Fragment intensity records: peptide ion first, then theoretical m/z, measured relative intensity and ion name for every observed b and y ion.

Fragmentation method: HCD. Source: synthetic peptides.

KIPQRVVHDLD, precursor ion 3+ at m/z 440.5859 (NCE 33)
BEGIN PEAKS
134.045 95 "y1"
242.186 122 "b2"
247.129 135 "y2"
411.271 27 "b7^2+"
479.801 81 "b8^2+"
491.259 27 "y8^2+"
499.215 108 "y4"
537.314 203 "b9^2+"
539.786 1000 "y9^2+"
596.328 95 "y10^2+"
598.283 14 "y5"
853.453 14 "y7"
981.511 14 "y8"
END PEAKS

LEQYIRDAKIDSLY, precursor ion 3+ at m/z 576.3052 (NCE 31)
BEGIN PEAKS
182.081 1000 "y1"
243.134 662 "b2"
295.165 103 "y2"
371.193 177 "b3"
382.197 15 "y3"
534.256 88 "b4"
540.788 29 "y9^2+"
559.304 74 "b9^2+"
597.330 74 "y10^2+"
610.308 29 "y5"
615.846 88 "b10^2+"
673.359 103 "b11^2+"
678.862 206 "y11^2+"
716.875 191 "b12^2+"
742.891 868 "y12^2+"
773.417 59 "b13^2+"
807.412 574 "y13^2+"
918.468 29 "b7"
989.505 103 "b8"
1117.600 59 "b9"
END PEAKS

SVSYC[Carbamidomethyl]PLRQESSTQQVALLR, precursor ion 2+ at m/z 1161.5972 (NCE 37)
BEGIN PEAKS
175.119 1000 "y1"
187.108 260 "b2"
274.140 190 "b3"
288.203 140 "y2"
401.287 110 "y3"
472.324 180 "y4"
571.393 140 "y5"
699.451 110 "y6"
827.510 150 "y7"
863.484 100 "y15^2+"
876.404 140 "b15^2+"
928.557 120 "y8"
963.472 150 "b8"
1091.530 100 "b9"
1102.621 490 "y10"
1220.573 240 "b10"
1231.664 140 "y11"
1307.605 140 "b11"
1359.723 300 "y12"
1623.743 100 "b14"
END PEAKS

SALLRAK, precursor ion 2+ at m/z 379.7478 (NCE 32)
BEGIN PEAKS
147.113 50 "y1"
159.076 320 "b2"
218.150 30 "y2"
272.160 60 "b3"
300.713 270 "y5^2+"
336.232 110 "y6^2+"
374.251 140 "y3"
487.335 770 "y4"
541.346 40 "b5"
600.419 1000 "y5"
612.383 20 "b6"
671.456 150 "y6"
END PEAKS